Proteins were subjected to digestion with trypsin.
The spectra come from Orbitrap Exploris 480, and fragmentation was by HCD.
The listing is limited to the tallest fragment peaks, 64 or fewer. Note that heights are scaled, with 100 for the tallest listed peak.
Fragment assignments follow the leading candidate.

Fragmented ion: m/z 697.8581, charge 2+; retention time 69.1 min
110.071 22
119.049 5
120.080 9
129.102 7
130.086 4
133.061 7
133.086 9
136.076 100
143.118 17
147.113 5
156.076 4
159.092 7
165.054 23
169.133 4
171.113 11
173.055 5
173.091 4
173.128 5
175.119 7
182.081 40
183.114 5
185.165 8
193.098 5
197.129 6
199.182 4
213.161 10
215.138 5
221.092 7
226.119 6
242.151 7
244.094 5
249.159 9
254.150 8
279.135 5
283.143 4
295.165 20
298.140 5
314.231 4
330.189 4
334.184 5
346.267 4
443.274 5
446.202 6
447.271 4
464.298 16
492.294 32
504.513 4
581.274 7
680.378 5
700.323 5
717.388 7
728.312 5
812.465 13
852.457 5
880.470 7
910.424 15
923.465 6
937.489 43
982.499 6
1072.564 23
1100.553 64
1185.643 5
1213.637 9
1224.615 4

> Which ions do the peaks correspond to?
immonium H: 110.071
immonium Y: 136.076
a2: 143.118
b2: 171.113
y1: 182.081
int(YG-CO): 193.098
int(YG): 221.092
int(PQ): 226.119
b3: 242.151
y2: 295.165
int(PQYG): 446.202
a5: 464.298
b5: 492.294
b8: 880.470
b9: 937.489
a10: 1072.564
b10: 1100.553
a11: 1185.643
b11: 1213.637
y10: 1224.615

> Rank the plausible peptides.
GLALHPQYGYLY (near certain, 99%)

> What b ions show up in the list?
b2, b3, b5, b8, b9, b10 and b11.

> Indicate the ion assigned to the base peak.
At m/z 136.076: immonium Y, corresponding to the immonium ion of tyrosine.

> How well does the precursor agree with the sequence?
Theory gives m/z 697.8588; the error is then -1.0 ppm.

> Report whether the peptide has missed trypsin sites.
None present.